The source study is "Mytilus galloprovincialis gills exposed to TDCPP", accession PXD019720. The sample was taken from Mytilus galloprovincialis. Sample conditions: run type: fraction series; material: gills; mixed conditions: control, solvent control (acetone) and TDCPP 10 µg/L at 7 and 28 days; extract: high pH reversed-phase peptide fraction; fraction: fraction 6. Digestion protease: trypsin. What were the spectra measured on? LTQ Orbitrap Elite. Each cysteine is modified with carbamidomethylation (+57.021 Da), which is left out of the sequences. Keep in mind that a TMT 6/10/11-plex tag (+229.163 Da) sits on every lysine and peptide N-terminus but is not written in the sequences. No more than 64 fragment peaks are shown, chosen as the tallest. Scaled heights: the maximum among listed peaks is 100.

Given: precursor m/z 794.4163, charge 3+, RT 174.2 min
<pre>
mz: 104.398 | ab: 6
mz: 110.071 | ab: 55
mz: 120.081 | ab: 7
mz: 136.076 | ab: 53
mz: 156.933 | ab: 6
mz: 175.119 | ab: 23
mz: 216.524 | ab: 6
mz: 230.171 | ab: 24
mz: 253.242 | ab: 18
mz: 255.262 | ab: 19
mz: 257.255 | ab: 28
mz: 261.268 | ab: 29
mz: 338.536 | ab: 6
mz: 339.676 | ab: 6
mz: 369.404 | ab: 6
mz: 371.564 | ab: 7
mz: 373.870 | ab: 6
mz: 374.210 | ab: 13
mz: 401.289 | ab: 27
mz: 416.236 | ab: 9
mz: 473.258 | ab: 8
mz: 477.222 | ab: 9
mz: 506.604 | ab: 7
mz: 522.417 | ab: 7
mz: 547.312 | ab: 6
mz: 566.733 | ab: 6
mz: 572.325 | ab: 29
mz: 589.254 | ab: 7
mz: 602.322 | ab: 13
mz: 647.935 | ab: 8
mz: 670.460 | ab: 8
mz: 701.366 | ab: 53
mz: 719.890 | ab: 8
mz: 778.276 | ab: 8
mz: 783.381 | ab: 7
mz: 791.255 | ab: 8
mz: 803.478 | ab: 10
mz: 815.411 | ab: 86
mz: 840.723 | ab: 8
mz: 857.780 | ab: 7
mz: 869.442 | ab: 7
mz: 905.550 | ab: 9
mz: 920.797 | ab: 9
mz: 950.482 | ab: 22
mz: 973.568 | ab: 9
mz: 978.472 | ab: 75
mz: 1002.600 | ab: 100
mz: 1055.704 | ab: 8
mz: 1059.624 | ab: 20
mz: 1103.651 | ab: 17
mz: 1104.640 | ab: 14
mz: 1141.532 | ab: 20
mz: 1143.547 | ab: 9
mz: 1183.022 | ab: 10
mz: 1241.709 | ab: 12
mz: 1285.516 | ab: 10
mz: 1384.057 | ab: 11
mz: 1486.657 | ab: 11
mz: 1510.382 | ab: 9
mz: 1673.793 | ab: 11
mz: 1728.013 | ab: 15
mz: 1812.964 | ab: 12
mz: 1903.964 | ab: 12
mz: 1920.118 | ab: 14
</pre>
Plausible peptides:
1. ADGVENYYHTPYLIDLIR - 0.99
Mods: only the fixed ones
Theoretical neutral mass: 2380.2266 Da
Bond coverage: 12 of 17
Protein's organism: Mytilus galloprovincialis
Measured neutral mass: 2380.227 Da
Stretches of unproven order: A1-D2, Y12-D15
Annotation:
* 1002.600 = y8
* 815.411 = b6
* 978.472 = b7
* 110.071 = Imm-H
* 701.366 = b5
* 136.076 = Imm-Y
* 572.325 = b4
* 401.289 = y3
* 230.171 = tag ion
* 175.119 = y1
* 950.482 = a7
* 1141.532 = b8
* 1103.651 = y9
* 374.210 = int. PYL
* 602.322 = int. PYLID
* 416.236 = b2
* 905.550 = y7
* 473.258 = b3